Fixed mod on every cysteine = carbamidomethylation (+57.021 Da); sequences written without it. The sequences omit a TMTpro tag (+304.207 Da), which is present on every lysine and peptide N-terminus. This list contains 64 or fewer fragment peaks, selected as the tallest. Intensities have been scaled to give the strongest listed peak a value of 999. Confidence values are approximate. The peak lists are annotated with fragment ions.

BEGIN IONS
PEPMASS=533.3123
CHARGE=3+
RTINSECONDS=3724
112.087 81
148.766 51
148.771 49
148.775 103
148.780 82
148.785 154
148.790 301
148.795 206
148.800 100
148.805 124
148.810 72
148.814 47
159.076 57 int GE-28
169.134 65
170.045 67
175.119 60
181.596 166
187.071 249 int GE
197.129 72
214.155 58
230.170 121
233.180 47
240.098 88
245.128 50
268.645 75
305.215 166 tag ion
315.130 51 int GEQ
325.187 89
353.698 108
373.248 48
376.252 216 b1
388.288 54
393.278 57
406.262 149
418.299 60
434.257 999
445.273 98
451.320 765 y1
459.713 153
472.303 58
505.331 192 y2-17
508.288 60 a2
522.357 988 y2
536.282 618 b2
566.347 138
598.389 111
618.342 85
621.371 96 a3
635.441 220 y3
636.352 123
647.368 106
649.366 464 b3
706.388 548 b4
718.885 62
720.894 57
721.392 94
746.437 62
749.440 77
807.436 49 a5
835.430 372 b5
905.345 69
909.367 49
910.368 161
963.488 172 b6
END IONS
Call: ACLGEQLAK (confident, 99%)
Modifications: only the fixed ones; Theoretical neutral mass: 1596.9155 Da; Error: -0.2 ppm; Explained intensity: 50%; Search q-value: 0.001; Precursor neutral mass: 1596.915 Da; Order taken from the database: none

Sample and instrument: organism=Mus musculus. Mouse liver proteins digested with trypsin, peptides labelled with TMTpro 16-plex, pooled 1:1 across channels, C18 SPE; Orbitrap Eclipse LC-MS with hrMS2, SPS-MS3 or RTS-MS3 acquisition, with or without FAIMS. Experimental condition: material: liver; mixed channels: liver from 8 mouse strains (129S1/SvImJ, A/J, C57BL/6J, CAST/EiJ, NOD/ShiLtJ, NZO/HlLtJ, PWK/PhJ, WSB/EiJ). Proteins were subjected to digestion with trypsin. The measurements used Orbitrap Eclipse as the mass spectrometer and HCD for fragmentation.